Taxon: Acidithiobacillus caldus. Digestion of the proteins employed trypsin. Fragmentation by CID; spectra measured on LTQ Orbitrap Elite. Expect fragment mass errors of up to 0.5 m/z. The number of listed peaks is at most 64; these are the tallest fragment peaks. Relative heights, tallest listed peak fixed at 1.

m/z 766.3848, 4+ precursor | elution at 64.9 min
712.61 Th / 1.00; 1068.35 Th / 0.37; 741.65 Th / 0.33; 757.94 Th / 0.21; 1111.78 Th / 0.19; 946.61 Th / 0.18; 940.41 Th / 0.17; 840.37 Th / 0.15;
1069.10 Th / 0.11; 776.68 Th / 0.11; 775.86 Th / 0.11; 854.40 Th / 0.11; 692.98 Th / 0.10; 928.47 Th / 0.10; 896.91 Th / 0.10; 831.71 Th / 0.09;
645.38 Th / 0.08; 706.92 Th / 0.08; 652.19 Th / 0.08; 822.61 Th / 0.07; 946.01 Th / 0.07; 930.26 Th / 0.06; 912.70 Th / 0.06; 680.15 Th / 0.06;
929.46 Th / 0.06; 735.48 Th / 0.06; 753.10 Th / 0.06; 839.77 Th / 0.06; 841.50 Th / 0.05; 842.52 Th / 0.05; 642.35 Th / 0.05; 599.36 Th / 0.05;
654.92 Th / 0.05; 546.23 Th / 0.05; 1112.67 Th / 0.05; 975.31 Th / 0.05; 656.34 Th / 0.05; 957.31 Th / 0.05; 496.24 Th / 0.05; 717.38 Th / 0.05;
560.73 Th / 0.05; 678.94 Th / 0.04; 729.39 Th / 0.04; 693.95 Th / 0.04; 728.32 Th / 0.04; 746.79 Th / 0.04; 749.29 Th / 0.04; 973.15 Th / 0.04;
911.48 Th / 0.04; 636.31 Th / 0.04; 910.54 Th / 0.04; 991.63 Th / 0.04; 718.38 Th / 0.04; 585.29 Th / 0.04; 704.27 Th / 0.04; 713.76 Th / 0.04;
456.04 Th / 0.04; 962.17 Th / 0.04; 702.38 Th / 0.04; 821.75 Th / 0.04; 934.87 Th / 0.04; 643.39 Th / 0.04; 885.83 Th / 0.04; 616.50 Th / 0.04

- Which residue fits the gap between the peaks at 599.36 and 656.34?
  Delta = 56.98; match: glycine (G) (residue mass 57.02).

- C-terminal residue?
  Lysine, i.e. K.

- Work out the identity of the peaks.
  y(5) 599.36; y(6) 656.34; b(13)^2 692.98; y(18)^3 712.61; b(7) 728.32; y(19)^3 741.65; y(13)^2 775.86; y(14)^2 840.37; y(15)^2 896.91; b(9)-H2O 910.54; b(9) 928.47; b(9) iso1 929.46; y(8)-NH3 or y(25)-H2O^3 940.41; y(18)^2 1068.35; y(19)^2 1111.78

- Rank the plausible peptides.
  LITTGNQLSPDMIQPDHFPDWGPNIQK
Match probability: 0.99
Next best: none close

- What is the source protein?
  Heterodisulfide reductase subunit C (BAE27_00990, A0A1E7YQU1), residues 116 to 142.

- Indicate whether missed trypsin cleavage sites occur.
  None.